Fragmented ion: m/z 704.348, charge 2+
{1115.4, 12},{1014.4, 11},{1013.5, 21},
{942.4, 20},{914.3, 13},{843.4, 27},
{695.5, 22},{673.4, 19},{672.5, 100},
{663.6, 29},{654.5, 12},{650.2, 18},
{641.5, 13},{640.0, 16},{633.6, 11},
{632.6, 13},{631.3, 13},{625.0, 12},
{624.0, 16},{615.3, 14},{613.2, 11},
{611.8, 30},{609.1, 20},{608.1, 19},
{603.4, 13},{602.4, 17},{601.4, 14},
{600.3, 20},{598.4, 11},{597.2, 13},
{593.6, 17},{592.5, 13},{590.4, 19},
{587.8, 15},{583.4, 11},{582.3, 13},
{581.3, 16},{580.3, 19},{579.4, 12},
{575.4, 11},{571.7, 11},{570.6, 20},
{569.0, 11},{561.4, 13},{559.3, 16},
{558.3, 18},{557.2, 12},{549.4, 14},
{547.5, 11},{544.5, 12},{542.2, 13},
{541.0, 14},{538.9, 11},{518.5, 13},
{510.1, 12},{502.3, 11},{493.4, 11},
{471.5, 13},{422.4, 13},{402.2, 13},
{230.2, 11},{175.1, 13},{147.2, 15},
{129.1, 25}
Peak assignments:
y(1) +K	147.2
y(11)++	640.0
b(4)	542.2
b(7) +ETA	843.4
b(8) +V	942.4
b(9) +A	1013.5
y(1)-H2O	129.1
precursor-H2O++	695.5
b(9) isotope	1014.4
Call: ERQQETAVATM[+15.9949]K - 0.99
Modifications: oxidation on M11 | Formula: C56H98N18O22S | Monoisotopic mass: 1406.6824 Da | Bonds covered: 6 of 11 | Organism: Escherichia coli | Precursor neutral mass: 1406.681 Da

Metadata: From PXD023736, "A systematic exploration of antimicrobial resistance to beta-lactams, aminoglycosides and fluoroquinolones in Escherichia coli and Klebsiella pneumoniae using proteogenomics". The analysed material came from Escherichia coli. Sample conditions: material: cell pellet; medium: Mueller-Hinton II broth; time: overnight culture. The protein sample was treated with trypsin for digestion. Spectra were recorded on Orbitrap Fusion Lumos using HCD fragmentation. Fragment tolerance: 0.5 m/z.